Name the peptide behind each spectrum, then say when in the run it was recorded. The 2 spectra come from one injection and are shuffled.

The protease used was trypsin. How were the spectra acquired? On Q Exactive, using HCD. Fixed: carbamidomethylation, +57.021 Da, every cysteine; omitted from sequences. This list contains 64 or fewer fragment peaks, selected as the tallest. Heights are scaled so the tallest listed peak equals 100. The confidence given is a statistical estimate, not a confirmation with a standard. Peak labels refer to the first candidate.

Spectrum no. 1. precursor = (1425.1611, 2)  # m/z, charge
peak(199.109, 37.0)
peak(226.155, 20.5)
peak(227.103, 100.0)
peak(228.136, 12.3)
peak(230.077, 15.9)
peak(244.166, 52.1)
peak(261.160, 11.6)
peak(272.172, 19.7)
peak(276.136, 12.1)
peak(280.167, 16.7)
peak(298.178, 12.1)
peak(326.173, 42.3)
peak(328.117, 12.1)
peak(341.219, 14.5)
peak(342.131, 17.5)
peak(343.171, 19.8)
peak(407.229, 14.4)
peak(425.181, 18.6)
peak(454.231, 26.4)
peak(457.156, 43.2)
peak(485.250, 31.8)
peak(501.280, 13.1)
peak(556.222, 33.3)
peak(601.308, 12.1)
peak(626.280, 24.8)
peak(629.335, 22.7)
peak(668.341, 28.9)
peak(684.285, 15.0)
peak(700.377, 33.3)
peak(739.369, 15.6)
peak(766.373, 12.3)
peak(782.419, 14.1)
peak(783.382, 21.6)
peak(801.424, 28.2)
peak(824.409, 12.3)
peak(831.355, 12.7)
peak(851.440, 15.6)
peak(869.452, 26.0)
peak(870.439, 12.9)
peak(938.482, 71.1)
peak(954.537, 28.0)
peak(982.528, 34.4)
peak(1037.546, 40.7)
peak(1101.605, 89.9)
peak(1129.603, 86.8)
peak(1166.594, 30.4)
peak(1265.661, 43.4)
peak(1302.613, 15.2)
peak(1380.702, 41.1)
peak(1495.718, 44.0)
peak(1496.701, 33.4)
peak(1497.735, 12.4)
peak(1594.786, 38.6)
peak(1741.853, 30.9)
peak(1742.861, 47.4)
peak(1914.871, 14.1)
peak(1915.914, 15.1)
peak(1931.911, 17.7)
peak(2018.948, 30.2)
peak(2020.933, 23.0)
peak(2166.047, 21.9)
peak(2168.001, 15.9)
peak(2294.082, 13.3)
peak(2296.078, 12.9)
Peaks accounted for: 272.172 -> y2+, 326.173 -> PEV internal, 328.117 -> b3+, 342.131 -> DPE internal, 425.181 -> FSW(kyn) internal, 454.231 -> PEVQ internal, 457.156 -> b4+, 501.280 -> y4+, 556.222 -> b5+, 629.335 -> y5+, 684.285 -> b6+, 700.377 -> y6+, 801.424 -> y7+, 831.355 -> b7+, 938.482 -> y8+, 1037.546 -> y9+, 1166.594 -> y10+, 1265.661 -> y11+, 1380.702 -> y12+, 1495.718 -> y13+, 1594.786 -> y14+, 1741.853 -> y15+, 1742.861 -> y15+ isotope, 1931.911 -> y16+, 2018.948 -> y17+, 2166.047 -> y18+, 2294.082 -> y19+
Best hit: DDPEVQFSW(kyn)FVDDVEVHTAQTQPR, probability 90%
tR = 71.9 min

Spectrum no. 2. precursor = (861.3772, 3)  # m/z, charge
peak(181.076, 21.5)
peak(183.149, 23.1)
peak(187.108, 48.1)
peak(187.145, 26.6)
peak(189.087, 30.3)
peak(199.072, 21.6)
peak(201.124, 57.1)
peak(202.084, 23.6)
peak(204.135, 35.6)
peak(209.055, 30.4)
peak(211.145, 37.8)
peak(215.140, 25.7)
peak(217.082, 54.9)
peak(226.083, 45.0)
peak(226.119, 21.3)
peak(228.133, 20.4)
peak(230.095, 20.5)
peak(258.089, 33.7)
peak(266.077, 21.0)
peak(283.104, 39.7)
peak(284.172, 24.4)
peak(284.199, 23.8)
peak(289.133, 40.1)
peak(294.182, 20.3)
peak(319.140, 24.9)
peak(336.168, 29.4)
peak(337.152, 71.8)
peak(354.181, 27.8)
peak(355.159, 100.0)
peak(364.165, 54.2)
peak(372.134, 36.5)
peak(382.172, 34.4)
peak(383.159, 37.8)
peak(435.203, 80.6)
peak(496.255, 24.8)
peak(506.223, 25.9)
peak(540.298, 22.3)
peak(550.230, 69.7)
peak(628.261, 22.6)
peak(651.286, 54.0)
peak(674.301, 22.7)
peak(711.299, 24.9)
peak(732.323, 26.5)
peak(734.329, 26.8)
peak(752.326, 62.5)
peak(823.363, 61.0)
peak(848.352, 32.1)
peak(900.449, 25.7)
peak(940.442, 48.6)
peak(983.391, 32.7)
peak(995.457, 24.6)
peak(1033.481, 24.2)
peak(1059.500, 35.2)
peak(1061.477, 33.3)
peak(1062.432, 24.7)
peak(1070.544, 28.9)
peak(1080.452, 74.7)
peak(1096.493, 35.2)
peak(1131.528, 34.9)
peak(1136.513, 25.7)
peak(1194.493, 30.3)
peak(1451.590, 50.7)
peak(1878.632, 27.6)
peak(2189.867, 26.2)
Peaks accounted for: 187.108 -> y2-NH3+, 204.135 -> y2+, 284.199 -> b3+, 364.165 -> y3+, 372.134 -> PCN internal, 435.203 -> y4+, 550.230 -> y5+, 651.286 -> y6+, 752.326 -> y7+, 823.363 -> y8+, 983.391 -> y9+, 1062.432 -> y10-H2O+, 1080.452 -> y10+, 1131.528 -> b10+, 1194.493 -> y11+, 1451.590 -> y13+
Best hit: GLLDSEDCKLPCNPCATTN(deam)ACGK, probability 99%
tR = 50.1 min